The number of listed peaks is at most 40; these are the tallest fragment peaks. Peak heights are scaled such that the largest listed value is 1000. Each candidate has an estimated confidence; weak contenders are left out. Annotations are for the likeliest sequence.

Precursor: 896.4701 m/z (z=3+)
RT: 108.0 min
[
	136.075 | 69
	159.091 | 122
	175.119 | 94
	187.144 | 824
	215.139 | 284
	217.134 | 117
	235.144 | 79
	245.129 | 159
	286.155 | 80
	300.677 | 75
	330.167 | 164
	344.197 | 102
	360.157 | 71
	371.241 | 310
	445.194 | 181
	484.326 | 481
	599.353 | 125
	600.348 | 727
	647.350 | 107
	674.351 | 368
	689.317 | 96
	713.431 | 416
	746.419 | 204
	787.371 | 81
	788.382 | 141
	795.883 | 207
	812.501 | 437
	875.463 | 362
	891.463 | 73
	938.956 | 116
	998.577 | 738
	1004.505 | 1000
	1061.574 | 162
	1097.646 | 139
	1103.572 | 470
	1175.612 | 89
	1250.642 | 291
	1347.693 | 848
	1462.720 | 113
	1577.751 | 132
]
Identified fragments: 175.119 is y1 +R | 600.348 is y6 | 300.677 is y6++ | 713.431 is y7 +L | 812.501 is y8 +V | 998.577 is y9 +W | 1097.646 is y10 +V | 647.350 is b5 | 891.463 is b7 +PF | 1061.574 is b9 +AV | 1175.612 is b10 +N | 795.883 is b14++ | 371.241 is y3-H2O | 245.129 is b2-H2O | 360.157 is b3-H2O | 787.371 is b14-NH3++ | 235.144 is a2 | 286.155 is int. VW | 136.075 is imm. Y | 159.091 is imm. W
Best match: YVDLRPFAVNDGNEVWVLPGGLTR, highly likely, 90%
Modified residues: none
Intensity explained: 40%
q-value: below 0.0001
Residues whose order the peaks leave open: Y1-R5, P6-F7, A8-V9, D11-E14, P19-T23
Likely also present: TLDDPFVEEFDLPVR (2+, m/z 896.44): 215.139 is b2 | 330.167 is b3 | 445.194 is b4 | 484.326 is y4 | 599.353 is y5 | 689.317 is b6 | 746.419 is y6 | 788.382 is b7 | 875.463 is y7 | 1004.505 is y8 | 1103.572 is y9 | 1250.642 is y10 | 1347.693 is y11 | 1462.720 is y12 | 1577.751 is y13

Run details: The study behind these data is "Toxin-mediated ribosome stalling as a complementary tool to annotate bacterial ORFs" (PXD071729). Sampled organism(s): Mycobacterium tuberculosis H37Rv. The digestion used trypsin. Mass spectrometer used: Orbitrap Eclipse.